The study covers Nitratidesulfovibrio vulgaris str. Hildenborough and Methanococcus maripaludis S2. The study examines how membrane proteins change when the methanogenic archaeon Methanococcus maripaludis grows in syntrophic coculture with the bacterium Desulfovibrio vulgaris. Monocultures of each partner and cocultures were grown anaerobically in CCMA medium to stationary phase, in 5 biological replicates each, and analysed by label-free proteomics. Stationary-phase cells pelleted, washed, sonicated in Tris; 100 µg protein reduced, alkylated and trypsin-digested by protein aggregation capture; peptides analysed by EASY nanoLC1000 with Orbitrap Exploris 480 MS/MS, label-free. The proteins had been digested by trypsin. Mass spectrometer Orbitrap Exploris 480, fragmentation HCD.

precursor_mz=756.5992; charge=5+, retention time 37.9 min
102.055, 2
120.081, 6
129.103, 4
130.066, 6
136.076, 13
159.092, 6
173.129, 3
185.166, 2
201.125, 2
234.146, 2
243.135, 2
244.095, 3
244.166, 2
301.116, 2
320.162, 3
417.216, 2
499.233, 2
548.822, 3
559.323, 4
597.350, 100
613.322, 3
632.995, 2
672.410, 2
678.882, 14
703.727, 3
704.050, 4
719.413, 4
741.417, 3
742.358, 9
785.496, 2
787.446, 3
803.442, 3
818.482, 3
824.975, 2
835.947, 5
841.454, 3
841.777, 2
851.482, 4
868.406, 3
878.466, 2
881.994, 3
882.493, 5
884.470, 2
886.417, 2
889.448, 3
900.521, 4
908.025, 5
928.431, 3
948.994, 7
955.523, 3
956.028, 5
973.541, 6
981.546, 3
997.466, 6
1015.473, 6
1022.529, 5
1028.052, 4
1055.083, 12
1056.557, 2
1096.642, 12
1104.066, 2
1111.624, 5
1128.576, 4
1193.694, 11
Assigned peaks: y(2) +SK 234.15, y(14)++ 787.45, y(15)++ +Q 851.48, y(16)++ +L 908.03, y(17)++ +M 973.54, y(18)++ +Y 1055.08, y(18)+++ 703.73, y(19)++ +I 1111.62, y(19)+++ 741.42, y(21)+++ +GE 803.44, y(22)+++ +N 841.45, y(23)+++ +E 884.47, b(5) 613.32, b(6) +E 742.36, b(7) +W 928.43, b(8) +S 1015.47, b(9) +I 1128.58, y(1)-H2O 129.10, b(8)-H2O 997.47, b(8)-H2O++ 499.23, internal ENG 301.12, E immonium 102.06, Y immonium 136.08, W immonium 159.09
Peptide call: RPMDIEWSIENGEIYMLQARPITTLTDKKDSK
Posterior probability: 0.90
Molecular formula: C165H268N44O53S2 | Theoretical neutral mass: 3777.9070 Da | Bond coverage: 14 of 31 | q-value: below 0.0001
Probably mixed in: GVYPPVDILPSLSR/2 at m/z 756.93, with b(3) 320.16, b(4) 417.22, y(5) 559.32, y(6) 672.41, y(7) 785.50, y(8) 900.52, y(10) 1096.64, y(11) 1193.69